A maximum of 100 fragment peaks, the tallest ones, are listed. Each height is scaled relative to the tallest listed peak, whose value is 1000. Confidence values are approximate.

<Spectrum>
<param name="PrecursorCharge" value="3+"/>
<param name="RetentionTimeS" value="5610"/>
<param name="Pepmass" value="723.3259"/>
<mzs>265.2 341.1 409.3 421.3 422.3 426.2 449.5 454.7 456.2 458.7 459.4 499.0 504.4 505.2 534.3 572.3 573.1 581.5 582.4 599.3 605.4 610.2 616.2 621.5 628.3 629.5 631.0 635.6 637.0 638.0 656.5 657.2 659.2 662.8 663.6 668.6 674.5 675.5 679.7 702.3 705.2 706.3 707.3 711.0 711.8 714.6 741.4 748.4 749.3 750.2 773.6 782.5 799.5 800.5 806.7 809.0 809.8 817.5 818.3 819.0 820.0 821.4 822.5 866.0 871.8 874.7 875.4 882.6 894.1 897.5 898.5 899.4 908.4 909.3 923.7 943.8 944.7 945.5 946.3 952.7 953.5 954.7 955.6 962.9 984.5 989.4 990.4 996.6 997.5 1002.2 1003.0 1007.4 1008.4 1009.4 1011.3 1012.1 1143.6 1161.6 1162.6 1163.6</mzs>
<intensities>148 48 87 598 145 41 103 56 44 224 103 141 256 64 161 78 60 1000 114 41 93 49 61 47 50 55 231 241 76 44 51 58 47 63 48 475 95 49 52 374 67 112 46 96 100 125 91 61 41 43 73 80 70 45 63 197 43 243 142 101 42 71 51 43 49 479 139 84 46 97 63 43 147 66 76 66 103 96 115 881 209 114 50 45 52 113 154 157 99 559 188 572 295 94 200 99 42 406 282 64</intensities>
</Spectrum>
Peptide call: Q(+0.98)QNASSMC(+57.02)VPDQDTAIRVF
ID confidence: outside chance, 35%
Competing matches: QQN(+0.98)ASSMC(+57.02)VPDQDTAIRVF (outside chance, 30%); QQ(+0.98)NASSMC(+57.02)VPDQDTAIRVF (outside chance, 20%)
Positional isomers that this scan does not fully resolve.
Labelled peaks under the best match:
- y2, 265.2
- y3, 421.3
- y3 isotope, 422.3
- b9 2+, 504.4
- y4, 534.3
- y10 2+, 581.5
- b6-H2O, 599.3
- y5, 605.4
- y11 2+, 631.0
- b12 2+, 674.5
- y12 2+, 711.0
- b7, 748.4
- b14 2+, 782.5
- b15-H2O 2+, 809.0
- y7, 821.4
- b16 2+, 874.7
- b8, 908.4
- b8 isotope, 909.3
- b17 2+, 952.7
- b9-H2O, 989.4
- b18 2+, 1002.2
- b9, 1007.4
- b9 isotope, 1008.4
- y10-H2O, 1143.6
- y10, 1161.6
- y10 isotope, 1162.6

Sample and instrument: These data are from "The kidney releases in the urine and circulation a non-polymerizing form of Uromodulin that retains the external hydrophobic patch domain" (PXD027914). Source organism: Homo sapiens. Sample conditions: method: Orbitrap Fusion Lumos, chymotrypsin digest, CID. Protein cleavage by chymotrypsin. Frag. method: CID. Fragments were measured at unit resolution, so match them within 0.5 m/z.